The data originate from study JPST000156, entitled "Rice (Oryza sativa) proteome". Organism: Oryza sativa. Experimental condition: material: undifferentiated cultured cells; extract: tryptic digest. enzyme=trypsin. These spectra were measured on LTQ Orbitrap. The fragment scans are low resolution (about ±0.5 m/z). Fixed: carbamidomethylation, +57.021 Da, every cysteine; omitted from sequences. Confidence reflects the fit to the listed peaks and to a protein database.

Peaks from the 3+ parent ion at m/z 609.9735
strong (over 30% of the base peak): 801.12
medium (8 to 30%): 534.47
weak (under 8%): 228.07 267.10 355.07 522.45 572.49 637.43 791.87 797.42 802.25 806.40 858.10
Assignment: LNPVEHVEICDSLFR
Conf.: 90%
Calculated mass: 1826.8985 Da | Mass error: +0.1 ppm | Matched intensity: 91% | Cleavages seen: 5 of 14 | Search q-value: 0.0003
Ion assignments: 801.12 (y13^2), 534.47 (y13^3), 228.07 (b2), 797.42 (y6), 572.49 (y14^3), 637.43 (y5), 522.45 (y4)